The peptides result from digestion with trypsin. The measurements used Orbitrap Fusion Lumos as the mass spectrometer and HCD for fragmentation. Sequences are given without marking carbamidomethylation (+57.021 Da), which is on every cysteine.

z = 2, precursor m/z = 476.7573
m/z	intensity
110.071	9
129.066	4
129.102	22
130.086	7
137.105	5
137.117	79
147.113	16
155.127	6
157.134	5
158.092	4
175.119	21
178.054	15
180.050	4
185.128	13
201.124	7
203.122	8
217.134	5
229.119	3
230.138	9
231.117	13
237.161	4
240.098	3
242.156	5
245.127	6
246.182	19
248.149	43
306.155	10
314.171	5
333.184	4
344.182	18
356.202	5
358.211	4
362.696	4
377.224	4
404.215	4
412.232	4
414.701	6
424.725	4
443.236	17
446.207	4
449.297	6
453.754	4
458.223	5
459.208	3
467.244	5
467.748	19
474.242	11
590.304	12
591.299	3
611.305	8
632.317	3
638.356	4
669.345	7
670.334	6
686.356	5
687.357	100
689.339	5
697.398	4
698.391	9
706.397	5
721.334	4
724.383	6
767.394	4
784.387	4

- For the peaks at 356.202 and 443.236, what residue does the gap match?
  Gap 87.034: serine (S), residue mass 87.032.

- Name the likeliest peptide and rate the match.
  EK(+8)PFSNSK(+8)
How sure: 99%

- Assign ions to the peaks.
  {"687.36": "y6", "137.12": "y1-H2O", "248.15": "b2-H2O", "467.75": "p-H2O++", "344.18": "y6++", "443.24": "y4", "590.30": "y5", "669.35": "y6-H2O", "155.13": "y1", "670.33": "y6-NH3", "242.16": "y2", "356.20": "y3", "446.21": "internal PFSN"}

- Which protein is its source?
  Nuclear autoantigen Sp-100 (SP100, P23497), residues 299 to 306.

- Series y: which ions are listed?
  y1, y2, y3, y4, y5 and y6.